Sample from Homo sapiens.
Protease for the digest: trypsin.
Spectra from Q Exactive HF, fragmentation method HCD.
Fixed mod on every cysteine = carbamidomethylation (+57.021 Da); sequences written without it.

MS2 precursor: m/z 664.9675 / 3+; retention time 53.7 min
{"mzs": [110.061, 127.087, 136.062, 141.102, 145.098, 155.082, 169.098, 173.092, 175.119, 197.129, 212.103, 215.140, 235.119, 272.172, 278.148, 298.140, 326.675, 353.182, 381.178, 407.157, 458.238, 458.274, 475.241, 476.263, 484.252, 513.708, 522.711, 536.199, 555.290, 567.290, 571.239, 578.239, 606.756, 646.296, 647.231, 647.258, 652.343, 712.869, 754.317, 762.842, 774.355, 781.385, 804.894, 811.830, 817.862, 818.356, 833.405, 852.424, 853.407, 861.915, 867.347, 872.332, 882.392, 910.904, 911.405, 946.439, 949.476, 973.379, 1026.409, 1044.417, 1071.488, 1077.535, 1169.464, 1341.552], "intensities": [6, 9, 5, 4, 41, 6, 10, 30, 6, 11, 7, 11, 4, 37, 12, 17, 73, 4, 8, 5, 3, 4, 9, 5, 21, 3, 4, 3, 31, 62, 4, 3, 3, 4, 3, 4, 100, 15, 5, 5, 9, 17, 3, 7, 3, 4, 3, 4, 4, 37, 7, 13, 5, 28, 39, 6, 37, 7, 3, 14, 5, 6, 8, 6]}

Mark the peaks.
y1 +R: 175.119
y2 +P: 272.172
y4 +GE: 458.238
y5 +P: 555.290
y5^2+: 278.148
y6 +P: 652.343
y6^2+: 326.675
y7 +E: 781.385
y8 +A: 852.424
y9 +P: 949.476
y9^2+: 475.241
y10 +Q: 1077.535
y13^2+ +PHL: 712.869
y16^2+ +GDS[+79.9663]: 882.392
y17^2+ +G: 910.904
b2 +AT: 173.092
b10: 1044.417
b10^2+: 522.711
b11^2+ +P: 571.239
b12^2+ +A: 606.756
b13 +E: 1341.552
y15-H3PO4^2+: 804.894
y16-H3PO4^2+: 833.405
y17-H3PO4^2+: 861.915
b2-H2O: 155.082
b3-H2O: 212.103
b10-H3PO4: 946.439
b10-H2O: 1026.409
b10-H2O^2+: 513.708
a2: 145.098
internal-PA-CO: 141.102
internal-PA: 169.098
internal-PH: 235.119
internal-PAE: 298.140
internal-EPPG: 381.178
internal-PHLQ: 476.263
y17^2+ iso1: 911.405

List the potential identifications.
  ATGGDS[+79.9663]PHLQPAEPPGEPR, almost certain

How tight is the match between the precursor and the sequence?
Computed m/z 664.9652, giving +3.4 ppm error.

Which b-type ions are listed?
b2, b10, b11, b12 and b13.